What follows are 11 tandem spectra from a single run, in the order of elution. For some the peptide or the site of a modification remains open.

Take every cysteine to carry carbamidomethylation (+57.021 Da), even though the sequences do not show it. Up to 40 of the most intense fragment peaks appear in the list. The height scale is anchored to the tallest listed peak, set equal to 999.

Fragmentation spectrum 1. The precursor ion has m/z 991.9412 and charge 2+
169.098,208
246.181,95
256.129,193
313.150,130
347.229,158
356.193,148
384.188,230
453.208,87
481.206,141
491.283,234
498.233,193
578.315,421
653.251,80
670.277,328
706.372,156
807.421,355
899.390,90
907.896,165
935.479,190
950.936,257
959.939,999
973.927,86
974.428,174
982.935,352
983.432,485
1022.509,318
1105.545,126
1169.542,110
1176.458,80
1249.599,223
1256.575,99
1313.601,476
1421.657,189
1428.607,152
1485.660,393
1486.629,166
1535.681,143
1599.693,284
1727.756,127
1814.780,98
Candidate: PASGANGDGSM(ox)SQTQSGSTVK (0.99)
Molecular formula: C76H127N25O35S | Share of listed intensity explained: 90% | Backbone bonds with an ion: 16 of 20 | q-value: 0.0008 | Specificity: one end was not made by the enzyme | Order taken from the database: P1-A2, G7-D8, G17-S18, V20-K21
Labelled peaks: 959.94 -> precursor-CH4SO^2, 983.43 -> precursor-NH3^2, 1313.60 -> y13, 578.32 -> y6, 1485.66 -> y15, 807.42 -> y8, 982.94 -> precursor-H2O^2, 670.28 -> b8, 1022.51 -> y10, 1599.69 -> y16, 491.28 -> y5, 384.19 -> b5, 1249.60 -> y13-CH4SO, 169.10 -> b2, 256.13 -> b3, 498.23 -> b6, 935.48 -> y9, 1421.66 -> y15-CH4SO, 907.90 -> y19^2, 347.23 -> y3, 706.37 -> y7, 1428.61 -> b16-CH4SO, 356.19 -> a5, 481.21 -> b6-NH3, 313.15 -> b4, 1727.76 -> y18, 1105.55 -> y11-CH4SO, 1169.54 -> y11, 1256.58 -> y12, 1814.78 -> y19, 246.18 -> y2, 899.39 -> y19-NH3^2, 1176.46 -> b13, 653.25 -> b8-NH3

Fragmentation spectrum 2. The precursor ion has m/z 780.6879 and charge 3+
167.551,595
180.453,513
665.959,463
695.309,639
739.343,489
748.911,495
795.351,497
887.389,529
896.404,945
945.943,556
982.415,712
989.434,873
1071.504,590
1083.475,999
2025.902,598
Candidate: QAYSVSDLAGHQTSAESW(diox)GTGR (0.35)
Labelled peaks: 1083.48 -> y10, 896.40 -> y17^2, 989.43 -> y19^2, 982.42 -> y9, 695.31 -> y6, 945.94 -> y18^2, 887.39 -> y17-H2O^2

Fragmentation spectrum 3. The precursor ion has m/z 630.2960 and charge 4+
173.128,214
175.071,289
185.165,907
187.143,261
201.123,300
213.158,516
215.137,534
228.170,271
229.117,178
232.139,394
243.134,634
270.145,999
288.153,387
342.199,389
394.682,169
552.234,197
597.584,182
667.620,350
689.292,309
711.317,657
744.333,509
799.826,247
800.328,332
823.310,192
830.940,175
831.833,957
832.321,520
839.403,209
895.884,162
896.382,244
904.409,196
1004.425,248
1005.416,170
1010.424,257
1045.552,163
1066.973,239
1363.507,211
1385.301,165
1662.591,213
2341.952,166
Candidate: SSIVLEVKPW(ox)DDETDVHEM(ox)EK (0.65) or SSIVLEVKP(ox)WDDETDVHEM(ox)EK (0.05)
These differ only in where the modification sits.
Labelled peaks for the first candidate: 270.15 -> b3-H2O, 831.83 -> y13^2, 711.32 -> y17^3, 744.33 -> y18^3, 342.20 -> internal-VLE, 288.15 -> b3, 800.33 -> y13-CH4SO^2+i, 689.29 -> y5, 175.07 -> b2, 1004.43 -> y8, 799.83 -> y13-CH4SO^2, 896.38 -> y14^2+i, 1363.51 -> y11, 552.23 -> y4, 823.31 -> y13-NH3^2, 597.58 -> y14^3, 394.68 -> y6^2, 895.88 -> y14^2

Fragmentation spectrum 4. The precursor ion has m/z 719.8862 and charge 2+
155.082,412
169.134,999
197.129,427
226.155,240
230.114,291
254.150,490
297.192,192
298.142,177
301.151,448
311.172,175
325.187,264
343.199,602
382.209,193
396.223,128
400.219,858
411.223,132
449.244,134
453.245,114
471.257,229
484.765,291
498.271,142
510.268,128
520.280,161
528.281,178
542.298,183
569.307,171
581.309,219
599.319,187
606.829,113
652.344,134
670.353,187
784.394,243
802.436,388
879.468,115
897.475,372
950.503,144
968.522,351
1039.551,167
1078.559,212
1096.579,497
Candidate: TGAAVGAAAGGLAAGPVGA (0.99)
Molecular formula: C61H103N19O21 | Share of listed intensity explained: 79% | Backbone bonds with an ion: 11 of 18 | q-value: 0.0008 | Specificity: one end was not made by the enzyme | Order taken from the database: T1-A3, G6-A7, P16-A19
Labelled peaks: 169.13 -> internal-PV-CO, 400.22 -> b5, 343.20 -> y4, 1096.58 -> b15, 254.15 -> internal-GPV, 301.15 -> b4, 197.13 -> internal-PV, 155.08 -> internal-GP, 897.48 -> b12, 968.52 -> b13, 230.11 -> b3, 325.19 -> y4-H2O, 784.39 -> b11, 471.26 -> y6, 581.31 -> b8-H2O, 1078.56 -> b15-H2O, 382.21 -> b5-H2O, 599.32 -> b8, 670.35 -> b9, 542.30 -> y7, 528.28 -> b7, 311.17 -> internal-GPVG, 1039.55 -> b14, 950.50 -> b13-H2O, 652.34 -> b9-H2O, 510.27 -> b7-H2O, 879.47 -> b12-H2O

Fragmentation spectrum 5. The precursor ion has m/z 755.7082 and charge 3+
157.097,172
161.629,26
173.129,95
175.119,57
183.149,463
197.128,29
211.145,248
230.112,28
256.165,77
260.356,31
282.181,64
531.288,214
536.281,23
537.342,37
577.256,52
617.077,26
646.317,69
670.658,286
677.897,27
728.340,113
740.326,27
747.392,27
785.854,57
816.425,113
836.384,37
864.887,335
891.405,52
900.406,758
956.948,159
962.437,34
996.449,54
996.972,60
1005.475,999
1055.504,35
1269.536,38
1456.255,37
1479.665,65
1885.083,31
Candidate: GVVPIAGTDGETTTQGLDGLGER with a sodium ion in place of a proton (+21.982 Da) (unlocalised) (0.90)
Labelled peaks: 1005.48 -> y20^2, 900.41 -> y18^2, 183.15 -> internal-PI-CO, 864.89 -> y17^2, 211.15 -> internal-PI, 531.29 -> y5, 157.10 -> b2, 956.95 -> y19^2, 816.43 -> y8, 728.34 -> y14^2, 256.17 -> b3, 646.32 -> y6, 282.18 -> internal-PIA, 175.12 -> y1, 785.85 -> y15^2, 891.41 -> y18-H2O^2, 537.34 -> b6, 836.38 -> y16^2, 197.13 -> internal-VP, 230.11 -> internal-TQ

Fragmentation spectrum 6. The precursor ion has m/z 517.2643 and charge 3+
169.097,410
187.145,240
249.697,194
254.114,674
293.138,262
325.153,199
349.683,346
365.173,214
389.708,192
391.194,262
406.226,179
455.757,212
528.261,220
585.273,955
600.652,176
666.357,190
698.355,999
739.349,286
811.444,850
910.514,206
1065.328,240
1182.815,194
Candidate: D(-h2o)VGAEWVILGHSER (0.75) or DVGAE(-h2o)WVILGHSER (0.10)
These differ only in where the modification sits.
Labelled peaks for the first candidate: 698.36 -> y6, 585.27 -> y5, 811.44 -> y7, 254.11 -> b3, 169.10 -> a2, 349.68 -> y6^2, 739.35 -> b7, 293.14 -> y5^2, 391.19 -> y3, 528.26 -> y4, 455.76 -> y8^2, 910.51 -> y8, 325.15 -> b4, 406.23 -> y7^2

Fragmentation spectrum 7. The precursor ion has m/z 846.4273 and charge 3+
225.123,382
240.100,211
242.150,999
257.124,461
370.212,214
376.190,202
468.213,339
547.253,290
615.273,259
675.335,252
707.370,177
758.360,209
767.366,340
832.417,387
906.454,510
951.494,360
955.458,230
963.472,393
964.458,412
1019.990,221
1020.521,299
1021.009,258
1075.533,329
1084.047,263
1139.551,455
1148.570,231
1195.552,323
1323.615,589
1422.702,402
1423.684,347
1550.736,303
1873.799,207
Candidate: LQQQLDFLQVQEDYIKDEQR at M+1 (0.98)
Molecular formula: C111H174N30O38 | Share of listed intensity explained: 64% | Backbone bonds with an ion: 12 of 19 | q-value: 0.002 | Order taken from the database: L1-Q2, D6-F7, E12-D13, Y14-I15, D17-R20
Labelled peaks: 242.15 -> b2, 1323.62 -> y10, 257.12 -> internal-QQ, 1139.55 -> y18-NH3^2, 1422.70 -> y11, 963.47 -> y15^2, 832.42 -> y13^2, 225.12 -> b2-NH3, 951.49 -> y7, 767.37 -> y12-NH3^2, 1075.53 -> y17-NH3^2, 1195.55 -> y9, 1550.74 -> y12, 547.25 -> y4, 1084.05 -> y17^2, 675.34 -> y5, 1019.99 -> y16^2, 370.21 -> b3

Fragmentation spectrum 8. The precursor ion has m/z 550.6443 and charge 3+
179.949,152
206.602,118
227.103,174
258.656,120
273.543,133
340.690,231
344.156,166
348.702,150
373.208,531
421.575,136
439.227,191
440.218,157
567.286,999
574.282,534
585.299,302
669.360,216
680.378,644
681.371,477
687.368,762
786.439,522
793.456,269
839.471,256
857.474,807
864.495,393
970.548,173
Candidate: QIS(-h2o)QQLLAVLSNPEK (0.25)
Labelled peaks: 567.29 -> b5, 857.47 -> y8, 687.37 -> y6, 680.38 -> b6, 574.28 -> y5, 373.21 -> y3, 786.44 -> y7, 864.50 -> b8, 793.46 -> b7, 839.47 -> y8-H2O, 669.36 -> y6-H2O, 439.23 -> b4, 227.10 -> internal-PE, 970.55 -> y9

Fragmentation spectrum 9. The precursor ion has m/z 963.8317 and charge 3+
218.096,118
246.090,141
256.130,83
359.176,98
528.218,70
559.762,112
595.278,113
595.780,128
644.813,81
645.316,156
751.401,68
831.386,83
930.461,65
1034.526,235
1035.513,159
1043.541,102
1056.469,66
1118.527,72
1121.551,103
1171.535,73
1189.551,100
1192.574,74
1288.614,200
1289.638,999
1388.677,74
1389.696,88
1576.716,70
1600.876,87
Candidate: NMITGTSQADVAVLVVPASPGEFEAGISK at M+1 (0.90)
Molecular formula: C126H206N32O43S | Share of listed intensity explained: 68% | Backbone bonds with an ion: 10 of 28 | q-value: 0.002 | Order taken from the database: N1-M2, T4-V11, L14-V16, P20-E22, F23-K29
Labelled peaks: 1289.64 -> y13, 1034.53 -> y10, 1288.61 -> b13, 645.32 -> y13^2, 246.09 -> b2, 218.10 -> a2, 1121.55 -> y11, 1189.55 -> b12, 359.18 -> b3, 1600.88 -> y16, 256.13 -> internal-PAS, 1192.57 -> y12, 1171.54 -> b12-H2O, 1118.53 -> b11, 751.40 -> y7

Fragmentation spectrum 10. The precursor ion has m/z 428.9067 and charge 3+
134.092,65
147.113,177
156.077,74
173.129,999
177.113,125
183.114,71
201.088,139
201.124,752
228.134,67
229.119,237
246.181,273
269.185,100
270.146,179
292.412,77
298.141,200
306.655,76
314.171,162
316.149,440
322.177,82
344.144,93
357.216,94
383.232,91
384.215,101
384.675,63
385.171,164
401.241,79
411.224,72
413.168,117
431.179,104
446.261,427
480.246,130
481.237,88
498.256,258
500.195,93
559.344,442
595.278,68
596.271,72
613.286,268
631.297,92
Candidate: no confident match

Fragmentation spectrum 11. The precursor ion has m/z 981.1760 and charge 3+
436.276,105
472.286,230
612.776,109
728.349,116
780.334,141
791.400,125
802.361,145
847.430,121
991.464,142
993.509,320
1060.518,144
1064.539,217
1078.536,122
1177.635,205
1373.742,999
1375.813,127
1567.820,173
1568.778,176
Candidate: TDHQPIVEASYVNIPVIAFASTDSPLR at M+1 (0.85) or TDHQPIVEASYVN(deam)IPVIAFASTDSPLR (0.05)
The extra dalton could be deamidation or an isotope peak.
Molecular formula: C132H206N34O42 | Share of listed intensity explained: 66% | Backbone bonds with an ion: 7 of 26 | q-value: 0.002 | Order taken from the database: T1-V7, E8-S10, Y11-I14, P15-V16, F19-D23, S24-R27
Labelled peaks for the first candidate: 1373.74 -> y13, 993.51 -> y9, 472.29 -> y4, 1064.54 -> y10, 1177.64 -> y11, 1060.52 -> b10-H2O, 791.40 -> b7, 1078.54 -> b10, 612.78 -> b11-NH3^2

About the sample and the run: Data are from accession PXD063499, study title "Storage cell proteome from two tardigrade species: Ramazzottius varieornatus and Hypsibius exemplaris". Species listed for the study: Ramazzottius varieornatus and Hypsibius exemplaris. Storage cells from 100 starved adults per replicate isolated in HBSS, filtered (35 µm), processed with iST kit (lysis, trypsin digestion); nanoLC C18 120 min gradient, Orbitrap Exploris 480 with FAIMS (CV -45/-60), DDA HCD. Recorded for this sample: material: storage cells; treatment: starved 48 h. Proteins were cut into peptides with trypsin. Data were collected with HCD fragmentation on Orbitrap Exploris 480.